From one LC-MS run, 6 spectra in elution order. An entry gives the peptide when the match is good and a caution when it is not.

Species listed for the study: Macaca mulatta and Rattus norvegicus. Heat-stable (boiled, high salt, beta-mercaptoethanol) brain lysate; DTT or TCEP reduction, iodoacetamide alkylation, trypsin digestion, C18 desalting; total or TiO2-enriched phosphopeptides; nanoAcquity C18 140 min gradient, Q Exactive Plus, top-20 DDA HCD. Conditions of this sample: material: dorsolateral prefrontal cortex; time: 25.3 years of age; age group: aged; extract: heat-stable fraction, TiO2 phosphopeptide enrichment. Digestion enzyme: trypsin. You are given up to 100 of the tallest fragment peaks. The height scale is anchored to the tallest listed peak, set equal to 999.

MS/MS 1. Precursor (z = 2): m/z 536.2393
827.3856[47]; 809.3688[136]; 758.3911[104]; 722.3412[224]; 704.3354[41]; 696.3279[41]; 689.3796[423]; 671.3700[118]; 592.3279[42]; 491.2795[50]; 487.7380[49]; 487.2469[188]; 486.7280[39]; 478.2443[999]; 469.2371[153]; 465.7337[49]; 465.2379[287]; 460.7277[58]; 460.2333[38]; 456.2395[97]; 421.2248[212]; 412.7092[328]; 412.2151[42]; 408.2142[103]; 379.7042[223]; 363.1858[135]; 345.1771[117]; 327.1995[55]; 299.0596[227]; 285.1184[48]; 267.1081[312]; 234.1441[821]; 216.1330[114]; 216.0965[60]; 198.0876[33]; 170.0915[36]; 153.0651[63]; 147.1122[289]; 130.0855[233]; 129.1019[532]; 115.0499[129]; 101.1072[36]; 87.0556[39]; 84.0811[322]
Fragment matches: y1 = 147.1122, y2 = 234.1441, y3 = 363.1858, y4 = 491.2795, y5 = 592.3279, y6 = 689.3796, b2 = 115.0499, b3 = 216.0965, y1-H2O = 129.1019, y1-NH3 = 130.0855, y2-H2O = 216.1330, y3-H2O = 345.1771, y6-H2O = 671.3700, y7-H3PO4^2+ = 379.7042, b3-H2O = 198.0876, b4-H3PO4 = 285.1184, b9-H3PO4 = 827.3856, a2 = 87.0556, p-H3PO4^2+ = 487.2469, int(PTK) = 327.1995, Imm-K-NH3 = 84.0811, Imm-K = 101.1072
Sequence: GGTS(ph)PTKESK
Confidence: 0.99
Other possibilities: nothing close
Calculated monoisotopic mass: 1070.4645 Da | Residues whose order the peaks leave open: none

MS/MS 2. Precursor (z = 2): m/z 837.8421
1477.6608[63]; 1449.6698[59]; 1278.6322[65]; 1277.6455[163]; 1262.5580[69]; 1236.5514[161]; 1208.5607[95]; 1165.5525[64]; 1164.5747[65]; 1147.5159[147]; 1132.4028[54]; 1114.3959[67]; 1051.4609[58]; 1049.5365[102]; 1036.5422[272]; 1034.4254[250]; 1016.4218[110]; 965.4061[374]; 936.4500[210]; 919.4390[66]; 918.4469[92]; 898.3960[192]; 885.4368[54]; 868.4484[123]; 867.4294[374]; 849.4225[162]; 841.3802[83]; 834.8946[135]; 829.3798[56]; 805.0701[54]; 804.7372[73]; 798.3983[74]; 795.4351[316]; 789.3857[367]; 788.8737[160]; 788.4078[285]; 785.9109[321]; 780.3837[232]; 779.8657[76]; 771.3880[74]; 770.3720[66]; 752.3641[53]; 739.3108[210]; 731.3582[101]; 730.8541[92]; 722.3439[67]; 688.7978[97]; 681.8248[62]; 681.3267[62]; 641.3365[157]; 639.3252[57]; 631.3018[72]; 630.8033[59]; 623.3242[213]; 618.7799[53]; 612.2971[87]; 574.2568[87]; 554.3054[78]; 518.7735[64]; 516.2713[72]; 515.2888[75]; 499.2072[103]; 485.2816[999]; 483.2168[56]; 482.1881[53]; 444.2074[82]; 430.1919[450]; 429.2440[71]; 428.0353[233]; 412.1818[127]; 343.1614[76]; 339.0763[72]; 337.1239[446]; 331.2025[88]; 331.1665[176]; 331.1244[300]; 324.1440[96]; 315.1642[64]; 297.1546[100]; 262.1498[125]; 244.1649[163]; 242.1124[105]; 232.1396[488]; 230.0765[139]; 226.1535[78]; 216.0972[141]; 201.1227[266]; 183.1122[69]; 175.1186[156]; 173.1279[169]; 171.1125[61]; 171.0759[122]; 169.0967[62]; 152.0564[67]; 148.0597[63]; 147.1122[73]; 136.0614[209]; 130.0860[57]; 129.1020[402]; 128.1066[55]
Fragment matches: y1 = 175.1186, y2 = 232.1396, y5 = 485.2816, y7 = 739.3108, y9 = 965.4061, y10 = 1132.4028, b2 = 201.1227, b3 = 315.1642, b4 = 430.1919, y6-H3PO4 = 554.3054, y7-H3PO4 = 641.3365, y8-H3PO4 = 770.3720, y9-H3PO4 = 867.4294, y10-H3PO4 = 1034.4254, y10-H2O = 1114.3959, y11-H3PO4 = 1147.5159, y11-H3PO4^2+ = 574.2568, y13-H3PO4^2+ = 688.7978, b2-H2O = 183.1122, b3-H2O = 297.1546, b4-H2O = 412.1818, b6-H3PO4 = 612.2971, a2 = 173.1279, int(TND) = 331.1244, int(NDI) = 343.1614, int(TNDI) = 444.2074
Sequence: VTNDIS(ph)PESS(ph)PGVGR
Confidence: 0.95
Other possibilities: nothing close
Calculated monoisotopic mass: 1673.6699 Da | Residues whose order the peaks leave open: V1-T2, P7-E8, S9-S10, P11-V13

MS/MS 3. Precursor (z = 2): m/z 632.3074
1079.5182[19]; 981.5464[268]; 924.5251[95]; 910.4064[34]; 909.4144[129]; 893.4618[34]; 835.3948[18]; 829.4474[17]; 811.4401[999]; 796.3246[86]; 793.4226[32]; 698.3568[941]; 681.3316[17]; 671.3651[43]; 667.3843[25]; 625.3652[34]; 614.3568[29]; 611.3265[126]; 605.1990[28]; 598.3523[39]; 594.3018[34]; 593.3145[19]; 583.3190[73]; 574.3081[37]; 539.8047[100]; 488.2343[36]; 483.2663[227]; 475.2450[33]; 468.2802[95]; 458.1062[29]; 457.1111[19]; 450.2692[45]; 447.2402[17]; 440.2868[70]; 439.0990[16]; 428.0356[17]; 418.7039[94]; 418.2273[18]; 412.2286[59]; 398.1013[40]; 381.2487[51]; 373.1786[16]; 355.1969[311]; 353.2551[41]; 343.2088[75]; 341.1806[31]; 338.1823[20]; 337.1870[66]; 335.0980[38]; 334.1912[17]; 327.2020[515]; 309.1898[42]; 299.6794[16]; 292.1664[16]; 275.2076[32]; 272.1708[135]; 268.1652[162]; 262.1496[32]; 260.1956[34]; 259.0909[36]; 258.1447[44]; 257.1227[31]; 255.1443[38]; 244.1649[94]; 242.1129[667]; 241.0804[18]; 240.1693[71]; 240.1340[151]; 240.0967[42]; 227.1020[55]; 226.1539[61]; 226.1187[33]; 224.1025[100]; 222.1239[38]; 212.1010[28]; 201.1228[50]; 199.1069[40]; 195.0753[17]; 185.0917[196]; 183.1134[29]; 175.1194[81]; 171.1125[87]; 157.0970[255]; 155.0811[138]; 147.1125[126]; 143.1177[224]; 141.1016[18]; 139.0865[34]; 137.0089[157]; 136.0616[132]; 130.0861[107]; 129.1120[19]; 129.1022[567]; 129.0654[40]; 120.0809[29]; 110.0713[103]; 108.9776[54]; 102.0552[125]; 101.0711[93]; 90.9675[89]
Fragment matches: y1 = 175.1194, y2 = 272.1708, y3 = 343.2088, y7 = 796.3246, y8 = 909.4144, y10 = 1079.5182, b2 = 185.0917, b3 = 242.1129, b4 = 355.1969, b5 = 468.2802, y2-NH3 = 255.1443, y4-H3PO4 = 412.2286, y5-H3PO4 = 483.2663, y6-H3PO4 = 611.3265, y7-H3PO4 = 698.3568, y8-H3PO4 = 811.4401, y9-H3PO4 = 924.5251, y10-H3PO4 = 981.5464, y11-H3PO4^2+ = 539.8047, b3-H2O = 224.1025, b4-H2O = 337.1870, b5-H2O = 450.2692, a2 = 157.0970, a4 = 327.2020, a5 = 440.2868, p-H3PO4^2+ = 583.3190, int(GI-CO) = 143.1177, int(PG) = 155.0811, int(GI) = 171.1125, int(IS-H2O) = 183.1134, int(IS) = 201.1228, int(PGI) = 268.1652, int(PGII) = 381.2487, Imm-Q = 101.0711, Imm-R = 129.1120
Sequence: SPGIISQAS(ph)APR
Confidence: 0.99
Other possibilities: nothing close
Calculated monoisotopic mass: 1262.6020 Da | Residues whose order the peaks leave open: S1-P2, S6-S9

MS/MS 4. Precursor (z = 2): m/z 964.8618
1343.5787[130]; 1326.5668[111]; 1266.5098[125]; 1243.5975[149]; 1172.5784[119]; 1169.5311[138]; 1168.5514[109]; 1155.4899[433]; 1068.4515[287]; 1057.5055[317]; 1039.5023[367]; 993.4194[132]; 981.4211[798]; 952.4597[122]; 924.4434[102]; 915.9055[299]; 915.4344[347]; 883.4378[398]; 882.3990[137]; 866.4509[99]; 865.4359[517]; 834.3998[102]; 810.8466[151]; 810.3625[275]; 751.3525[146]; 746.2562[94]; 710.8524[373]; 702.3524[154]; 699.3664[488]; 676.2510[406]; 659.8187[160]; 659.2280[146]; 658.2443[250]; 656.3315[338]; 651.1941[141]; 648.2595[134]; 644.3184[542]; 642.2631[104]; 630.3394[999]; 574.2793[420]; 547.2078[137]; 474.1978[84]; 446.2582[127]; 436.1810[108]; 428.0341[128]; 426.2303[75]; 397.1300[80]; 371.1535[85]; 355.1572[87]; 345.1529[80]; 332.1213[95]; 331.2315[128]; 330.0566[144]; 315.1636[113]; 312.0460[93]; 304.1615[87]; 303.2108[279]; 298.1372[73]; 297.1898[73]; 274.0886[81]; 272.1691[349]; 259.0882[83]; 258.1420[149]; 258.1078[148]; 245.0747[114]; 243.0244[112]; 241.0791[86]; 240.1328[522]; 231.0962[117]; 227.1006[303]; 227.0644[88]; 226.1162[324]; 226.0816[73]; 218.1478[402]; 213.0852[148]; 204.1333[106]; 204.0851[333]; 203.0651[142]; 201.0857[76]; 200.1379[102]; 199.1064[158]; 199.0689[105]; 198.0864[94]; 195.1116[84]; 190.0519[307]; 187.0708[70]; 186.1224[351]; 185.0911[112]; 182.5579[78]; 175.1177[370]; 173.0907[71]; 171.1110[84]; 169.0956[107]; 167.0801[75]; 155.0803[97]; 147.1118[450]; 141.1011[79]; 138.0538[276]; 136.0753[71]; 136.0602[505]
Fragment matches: y1 = 147.1118, y2 = 218.1478, y3 = 331.2315, y4 = 446.2582, y6 = 630.3394, y9 = 981.4211, y10 = 1068.4515, y11 = 1155.4899, b2 = 203.0651, y2-H2O = 200.1379, y7-H3PO4 = 699.3664, y9-H3PO4 = 883.4378, y11-H3PO4 = 1057.5055, y12-H2O = 1266.5098, b3-H2O = 332.1213, b5-H3PO4 = 547.2078, b6-H3PO4 = 676.2510, int(PSS(ph)PSD) = 651.1941
Sequence: DSFS(ph)QESSPSS(ph)PSDLAK
Confidence: 0.90
Other possibilities: nothing close
Calculated monoisotopic mass: 1927.7126 Da | Residues whose order the peaks leave open: D1-S2, F3-E6, P9-S11, P12-S13

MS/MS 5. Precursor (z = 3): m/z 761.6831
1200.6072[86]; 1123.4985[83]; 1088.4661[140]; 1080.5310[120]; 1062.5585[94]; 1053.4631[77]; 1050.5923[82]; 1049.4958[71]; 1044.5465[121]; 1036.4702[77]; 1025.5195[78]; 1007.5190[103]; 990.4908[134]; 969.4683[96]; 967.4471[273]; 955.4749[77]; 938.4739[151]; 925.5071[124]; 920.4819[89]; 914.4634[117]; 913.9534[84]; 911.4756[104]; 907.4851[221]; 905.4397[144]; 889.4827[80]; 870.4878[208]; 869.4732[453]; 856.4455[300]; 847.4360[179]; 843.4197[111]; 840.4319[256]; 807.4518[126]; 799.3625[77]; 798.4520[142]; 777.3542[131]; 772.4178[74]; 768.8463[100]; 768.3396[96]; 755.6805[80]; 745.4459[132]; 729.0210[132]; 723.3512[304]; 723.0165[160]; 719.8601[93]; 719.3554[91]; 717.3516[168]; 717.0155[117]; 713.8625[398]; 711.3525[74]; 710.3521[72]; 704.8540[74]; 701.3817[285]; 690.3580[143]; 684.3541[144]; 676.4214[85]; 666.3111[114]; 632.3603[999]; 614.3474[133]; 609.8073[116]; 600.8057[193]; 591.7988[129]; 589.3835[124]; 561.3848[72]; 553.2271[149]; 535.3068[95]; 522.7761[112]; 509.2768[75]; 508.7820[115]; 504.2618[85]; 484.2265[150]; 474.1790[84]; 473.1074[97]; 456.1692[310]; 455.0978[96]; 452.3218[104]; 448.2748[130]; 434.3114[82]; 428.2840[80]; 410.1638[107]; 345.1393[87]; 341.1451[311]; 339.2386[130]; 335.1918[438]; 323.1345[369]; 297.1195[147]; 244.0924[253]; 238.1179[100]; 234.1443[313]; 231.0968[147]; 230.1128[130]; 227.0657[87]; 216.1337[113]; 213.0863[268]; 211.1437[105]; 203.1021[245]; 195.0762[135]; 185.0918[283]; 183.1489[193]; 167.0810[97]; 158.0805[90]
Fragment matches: y2 = 234.1443, y3 = 335.1918, y4 = 448.2748, y5 = 535.3068, y6 = 632.3603, y7 = 799.3625, y9 = 967.4471, y9^2+ = 484.2265, b2 = 231.0968, b4 = 474.1790, b9 = 1062.5585, y2-H2O = 216.1337, y6-H2O = 614.3474, y7-H3PO4 = 701.3817, y8-H3PO4 = 772.4178, y9-H3PO4 = 869.4732, y10-H3PO4 = 1036.4702, y11-H3PO4 = 1123.4985, y16-H3PO4^2+ = 856.4455, y17-H3PO4^2+ = 913.9534, b2-H2O = 213.0863, b3-H2O = 341.1451, b4-H2O = 456.1692, b5-H2O = 553.2271, b6-H2O = 666.3111, b8-H2O = 907.4851, b9-H2O = 1044.5465, b9-H2O^2+ = 522.7761, b11-H3PO4^2+ = 609.8073, b14-H3PO4^2+ = 777.3542, a2 = 203.1021, p-H3PO4^3+ = 729.0210, p-H2O^3+ = 755.6805, int(PS-H2O) = 167.0810, int(PL-CO) = 183.1489, int(PS) = 185.0918, int(PL) = 211.1437, int(TQ) = 230.1128, int(QD) = 244.0924, int(PLK) = 339.2386, int(TQD) = 345.1393, int(PLKL) = 452.3218, int(PLKLH) = 589.3835
Sequence: ETQDPLKLHSS(ph)PAS(ph)PSLTSK
Confidence: 0.95
Other possibilities: nothing close
Calculated monoisotopic mass: 2282.0233 Da | Residues whose order the peaks leave open: E1-T2, Q3-D4, P5-H9, S10-S11, P12-A13, S19-K20

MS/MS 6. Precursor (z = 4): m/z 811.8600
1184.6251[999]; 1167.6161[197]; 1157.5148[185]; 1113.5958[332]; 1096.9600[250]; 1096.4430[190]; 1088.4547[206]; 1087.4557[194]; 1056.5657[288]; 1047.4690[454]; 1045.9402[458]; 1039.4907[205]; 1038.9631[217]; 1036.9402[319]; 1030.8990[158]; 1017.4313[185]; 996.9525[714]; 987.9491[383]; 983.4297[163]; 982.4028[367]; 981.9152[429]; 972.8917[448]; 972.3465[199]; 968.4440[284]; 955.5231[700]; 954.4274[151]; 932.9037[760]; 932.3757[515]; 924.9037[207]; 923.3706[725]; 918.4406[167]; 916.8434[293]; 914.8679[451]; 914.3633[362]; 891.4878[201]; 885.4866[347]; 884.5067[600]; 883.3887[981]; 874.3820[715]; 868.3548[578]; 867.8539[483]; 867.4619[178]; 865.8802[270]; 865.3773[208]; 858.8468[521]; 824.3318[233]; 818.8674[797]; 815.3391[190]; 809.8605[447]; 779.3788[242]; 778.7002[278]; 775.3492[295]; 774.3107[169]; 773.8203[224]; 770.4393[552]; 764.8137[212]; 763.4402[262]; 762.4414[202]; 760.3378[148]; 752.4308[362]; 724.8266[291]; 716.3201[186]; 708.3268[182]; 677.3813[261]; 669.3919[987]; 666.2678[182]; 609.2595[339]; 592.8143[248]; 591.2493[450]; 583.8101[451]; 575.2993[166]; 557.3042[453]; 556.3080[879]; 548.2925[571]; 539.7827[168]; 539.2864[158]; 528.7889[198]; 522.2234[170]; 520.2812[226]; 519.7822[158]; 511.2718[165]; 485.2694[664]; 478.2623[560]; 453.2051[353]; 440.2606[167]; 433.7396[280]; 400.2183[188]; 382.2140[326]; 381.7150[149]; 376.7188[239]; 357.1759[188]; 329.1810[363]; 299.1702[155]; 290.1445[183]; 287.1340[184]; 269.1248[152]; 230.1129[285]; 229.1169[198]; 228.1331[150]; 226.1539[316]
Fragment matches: y2 = 290.1445, y3 = 453.2051, y16^2+ = 916.8434, y18^2+ = 1030.8990, b3 = 329.1810, b5 = 485.2694, b6 = 556.3080, b7 = 669.3919, b8 = 770.4393, b10 = 955.5231, b10^2+ = 478.2623, b11 = 1056.5657, b11^2+ = 528.7889, b12 = 1113.5958, b13 = 1184.6251, b13^2+ = 592.8143, y5-H3PO4 = 609.2595, y6-H3PO4 = 708.3268, y9-H3PO4 = 1088.4547, y12-H3PO4^2+ = 666.2678, y14-H3PO4^2+ = 773.8203, y15-H3PO4^2+ = 824.3318, y16-H3PO4^2+ = 867.8539, y17-H3PO4^2+ = 932.3757, y18-H3PO4^2+ = 981.9152, y19-H3PO4^2+ = 1017.4313, y20-H3PO4^2+ = 1045.9402, b6-NH3 = 539.2864, b8-H2O = 752.4308, b8-H2O^2+ = 376.7188, b9-NH3 = 867.4619, b9-H2O^2+ = 433.7396, b11-H2O^2+ = 519.7822, b12-H2O^2+ = 548.2925, b13-H2O^2+ = 583.8101, int(GVA) = 228.1331, int(VE) = 229.1169, int(ATG) = 230.1129, int(TNA-H2O) = 269.1248, int(TNA) = 287.1340, int(AEGV) = 357.1759, int(ALTN) = 400.2183, y16-H3PO4^2+ isotope = 868.3548
Sequence: KAEGVALTNATGAVESTSQAGDRGS(ph)VSS(ph)YDR
Confidence: 0.60
Other possibilities: KAEGVALTNATGAVESTSQAGDRGS(ph)VS(ph)SYDR 0.25; KAEGVALTNATGAVESTS(ph)QAGDRGSVSS(ph)YDR 0.05
From protein: Protein kinase C and casein kinase substrate in neurons protein 1 (PACSIN1, G7MRS0) | Protein positions: 322-352 | Species: Macaca mulatta